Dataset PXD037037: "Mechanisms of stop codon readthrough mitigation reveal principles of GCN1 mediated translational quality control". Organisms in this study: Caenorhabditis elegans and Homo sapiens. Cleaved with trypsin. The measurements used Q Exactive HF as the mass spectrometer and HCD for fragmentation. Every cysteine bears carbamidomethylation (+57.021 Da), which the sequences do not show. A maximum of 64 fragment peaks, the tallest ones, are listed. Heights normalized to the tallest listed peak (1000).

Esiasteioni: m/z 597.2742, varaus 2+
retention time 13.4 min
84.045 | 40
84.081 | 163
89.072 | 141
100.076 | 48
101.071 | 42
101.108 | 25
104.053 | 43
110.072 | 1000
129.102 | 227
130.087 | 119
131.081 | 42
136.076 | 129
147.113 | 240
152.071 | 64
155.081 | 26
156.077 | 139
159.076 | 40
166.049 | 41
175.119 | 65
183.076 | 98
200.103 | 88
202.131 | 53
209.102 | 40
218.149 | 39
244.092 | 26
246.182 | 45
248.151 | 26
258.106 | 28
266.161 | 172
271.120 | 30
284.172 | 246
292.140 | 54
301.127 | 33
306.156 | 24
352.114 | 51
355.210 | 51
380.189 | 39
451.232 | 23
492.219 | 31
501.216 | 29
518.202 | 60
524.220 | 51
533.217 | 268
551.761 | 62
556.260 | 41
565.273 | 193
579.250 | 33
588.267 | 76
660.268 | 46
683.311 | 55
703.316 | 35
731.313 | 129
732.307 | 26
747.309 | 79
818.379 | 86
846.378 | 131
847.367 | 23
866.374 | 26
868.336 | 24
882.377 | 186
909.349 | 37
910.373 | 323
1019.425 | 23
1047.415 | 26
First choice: unassigned
Neutral mass: 1192.534 Da